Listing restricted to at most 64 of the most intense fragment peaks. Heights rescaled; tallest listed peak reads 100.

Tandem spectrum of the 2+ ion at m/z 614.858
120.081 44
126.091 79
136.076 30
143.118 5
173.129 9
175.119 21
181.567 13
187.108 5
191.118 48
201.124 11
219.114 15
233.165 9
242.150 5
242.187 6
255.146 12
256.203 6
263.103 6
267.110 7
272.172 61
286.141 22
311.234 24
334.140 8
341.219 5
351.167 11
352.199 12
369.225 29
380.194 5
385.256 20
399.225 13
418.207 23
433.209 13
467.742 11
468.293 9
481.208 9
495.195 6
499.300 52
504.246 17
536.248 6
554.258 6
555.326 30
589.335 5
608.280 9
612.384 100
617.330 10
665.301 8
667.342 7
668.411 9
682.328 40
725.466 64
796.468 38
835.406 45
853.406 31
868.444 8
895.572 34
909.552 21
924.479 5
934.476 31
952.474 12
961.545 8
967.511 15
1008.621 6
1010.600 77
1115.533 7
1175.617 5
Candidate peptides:
#1 AFDK(+42.01)LLNIPR [99%]
Formula: C57H93N15O15
Intensity explained: 55%
Protein: Mediator of RNA polymerase II transcription subunit 17 (SRB4, P32569)
Labelled peaks: 120.08 is Imm-F; 126.09 is Imm-K(ac)-NH3; 143.12 is Imm-K(ac); 175.12 is y1; 191.12 is a2; 219.11 is b2; 255.15 is y2-NH3; 263.10 is int. FD; 272.17 is y2; 286.14 is int. DK(+42.01); 334.14 is b3; 341.22 is int. LLN; 385.26 is y3; 399.23 is int. DK(+42.01)L; 433.21 is int. FDK(+42.01); 499.30 is y4; 504.25 is b4; 589.34 is a5; 612.38 is y5; 617.33 is b5; 725.47 is y6; 895.57 is y7; 1010.60 is y8

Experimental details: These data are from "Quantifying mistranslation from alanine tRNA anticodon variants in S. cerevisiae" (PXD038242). Biological source: Saccharomyces cerevisiae. Sample details: material: cells; medium: medium lacking leucine and uracil. Proteins were proteolysed with trypsin. Peptides were fragmented with HCD and the spectra were recorded on Orbitrap Eclipse.